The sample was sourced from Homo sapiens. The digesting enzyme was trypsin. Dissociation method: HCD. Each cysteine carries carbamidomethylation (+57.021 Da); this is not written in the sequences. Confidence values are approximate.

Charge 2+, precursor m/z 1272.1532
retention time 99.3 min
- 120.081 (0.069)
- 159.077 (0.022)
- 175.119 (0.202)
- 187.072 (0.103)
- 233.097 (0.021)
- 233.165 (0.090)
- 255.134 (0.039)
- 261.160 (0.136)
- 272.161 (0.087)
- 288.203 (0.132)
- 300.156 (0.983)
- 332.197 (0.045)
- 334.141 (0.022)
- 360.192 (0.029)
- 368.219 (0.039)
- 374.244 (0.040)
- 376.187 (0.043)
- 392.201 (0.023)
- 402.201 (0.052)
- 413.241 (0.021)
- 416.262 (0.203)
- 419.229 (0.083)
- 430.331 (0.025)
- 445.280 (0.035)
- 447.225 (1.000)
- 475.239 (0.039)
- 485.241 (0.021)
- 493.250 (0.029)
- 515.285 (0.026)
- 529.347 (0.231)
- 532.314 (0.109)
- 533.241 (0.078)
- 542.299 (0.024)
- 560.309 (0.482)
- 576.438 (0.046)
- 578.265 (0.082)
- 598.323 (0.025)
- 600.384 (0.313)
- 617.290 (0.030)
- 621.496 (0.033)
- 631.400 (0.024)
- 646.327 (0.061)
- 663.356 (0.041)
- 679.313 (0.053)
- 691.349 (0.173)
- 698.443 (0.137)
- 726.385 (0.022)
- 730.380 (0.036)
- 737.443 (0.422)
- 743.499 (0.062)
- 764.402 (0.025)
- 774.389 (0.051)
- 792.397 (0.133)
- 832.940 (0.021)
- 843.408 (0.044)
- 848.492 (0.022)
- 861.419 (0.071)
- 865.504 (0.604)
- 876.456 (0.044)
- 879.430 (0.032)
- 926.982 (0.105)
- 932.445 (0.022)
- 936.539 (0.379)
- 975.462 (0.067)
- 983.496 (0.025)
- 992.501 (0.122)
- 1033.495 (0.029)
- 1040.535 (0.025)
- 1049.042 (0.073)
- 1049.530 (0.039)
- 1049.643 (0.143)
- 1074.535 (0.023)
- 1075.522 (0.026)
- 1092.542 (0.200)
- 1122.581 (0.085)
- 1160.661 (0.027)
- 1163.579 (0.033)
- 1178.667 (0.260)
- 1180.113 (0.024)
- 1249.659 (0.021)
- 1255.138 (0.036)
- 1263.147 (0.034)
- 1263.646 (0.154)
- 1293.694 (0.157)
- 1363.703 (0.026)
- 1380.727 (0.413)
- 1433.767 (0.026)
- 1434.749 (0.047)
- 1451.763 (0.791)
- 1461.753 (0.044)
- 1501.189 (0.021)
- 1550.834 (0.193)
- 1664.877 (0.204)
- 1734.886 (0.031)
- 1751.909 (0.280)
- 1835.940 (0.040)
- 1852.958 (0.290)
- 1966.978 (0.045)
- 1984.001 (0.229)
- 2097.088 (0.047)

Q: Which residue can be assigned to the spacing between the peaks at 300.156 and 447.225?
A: The step is 147.069; phenylalanine (F) has residue mass 147.068 and matches it.

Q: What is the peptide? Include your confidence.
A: DAIFIMTSNVASDEIAQHALQLR (0.99)

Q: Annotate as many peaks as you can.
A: Imm-F at 120.08, a2 at 159.08, y1 at 175.12, b2 at 187.07, int MT at 233.10, int IF-CO at 233.17, int IF at 261.16, a3 at 272.16, y2 at 288.20, b3 at 300.16, int AIF at 332.20, int IFI at 374.24, int FIM at 392.20, int TSNV at 402.20, y3 at 416.26, a4 at 419.23, int AIFI at 445.28, b4 at 447.23, int FIMT at 493.25, y4 at 529.35, a5 at 532.31, b5-H2O at 542.30, b5 at 560.31, y5 at 600.38, a6 at 663.36, b6 at 691.35, y13++ at 726.39, y6 at 737.44, a7 at 764.40, b7-H2O at 774.39, b7 at 792.40, y15++ at 832.94, b8-H2O at 861.42, y7 at 865.50, y16++ at 876.46, b8 at 879.43, y17++ at 926.98, y8 at 936.54, b9-H2O at 975.46, y18-H2O++ at 983.50, y18++ at 992.50, y19-NH3++ at 1040.54, y19++ at 1049.04, b10-H2O at 1074.54, b10-NH3 at 1075.52, b10 at 1092.54, y20++ at 1122.58, y10-H2O at 1160.66, b11 at 1163.58, y10 at 1178.67, precursor-H2O++ at 1263.15, precursor-NH3++ at 1263.65, y11 at 1293.69, y12-NH3 at 1363.70, y12 at 1380.73, y13-NH3 at 1434.75, y13 at 1451.76, y14 at 1550.83, y15 at 1664.88, y16-NH3 at 1734.89, y16 at 1751.91, y17-NH3 at 1835.94, y17 at 1852.96, y18-NH3 at 1966.98, y18 at 1984.00, y19 at 2097.09

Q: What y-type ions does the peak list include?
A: y1, y2, y3, y4, y5, y6, y7, y8, y10, y11, y12, y13, y14, y15, y16, y17, y18, y19 and y20.